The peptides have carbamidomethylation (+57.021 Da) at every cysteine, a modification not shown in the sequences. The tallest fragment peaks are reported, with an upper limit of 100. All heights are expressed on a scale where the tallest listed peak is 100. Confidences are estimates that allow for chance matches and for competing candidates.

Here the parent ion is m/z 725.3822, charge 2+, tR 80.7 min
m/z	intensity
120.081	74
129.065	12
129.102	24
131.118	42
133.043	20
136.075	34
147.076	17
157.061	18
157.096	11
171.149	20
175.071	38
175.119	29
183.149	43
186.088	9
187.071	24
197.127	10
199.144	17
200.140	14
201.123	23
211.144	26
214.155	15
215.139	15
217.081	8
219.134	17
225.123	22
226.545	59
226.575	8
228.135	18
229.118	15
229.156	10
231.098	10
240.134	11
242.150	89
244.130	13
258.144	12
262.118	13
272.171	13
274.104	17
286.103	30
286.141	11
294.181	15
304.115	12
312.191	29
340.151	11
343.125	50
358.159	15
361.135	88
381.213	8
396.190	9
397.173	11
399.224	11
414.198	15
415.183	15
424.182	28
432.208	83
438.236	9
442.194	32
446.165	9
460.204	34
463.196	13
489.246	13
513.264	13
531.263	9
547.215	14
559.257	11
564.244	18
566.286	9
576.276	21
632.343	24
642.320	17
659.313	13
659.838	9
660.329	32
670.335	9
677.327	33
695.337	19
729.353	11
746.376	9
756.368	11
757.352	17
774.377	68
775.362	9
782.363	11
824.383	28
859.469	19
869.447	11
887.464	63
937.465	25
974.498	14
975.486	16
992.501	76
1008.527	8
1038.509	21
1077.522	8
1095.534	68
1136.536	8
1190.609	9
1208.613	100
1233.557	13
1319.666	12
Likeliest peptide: LQLGTLEEYVER (prob. 99%)
Elemental formula: C64H104N16O22 | Calculated monoisotopic mass: 1448.7511 Da | Error: -0.9 ppm | Bonds covered: 8 of 11
Matched peaks:
mz,ion
136.08,immonium Y
175.12,y1
214.16,a2
225.12,b2-NH3
242.15,b2
566.29,y4
659.84,y11-H2O++
660.33,y11-NH3++
677.33,y5-H2O
695.34,y5
824.38,y6
937.47,y7
1038.51,y8
1077.52,y9-H2O
1095.53,y9
1190.61,y10-H2O
1208.61,y10
1319.67,y11-NH3

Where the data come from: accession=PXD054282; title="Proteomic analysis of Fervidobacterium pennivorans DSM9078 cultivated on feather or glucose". Sample from Fervidobacterium pennivorans DSM 9078. Conditions of this sample: strain: DSM 9078; genome: CP003260. Proteins were cut into peptides with trypsin. Instrument: Orbitrap Exploris 480.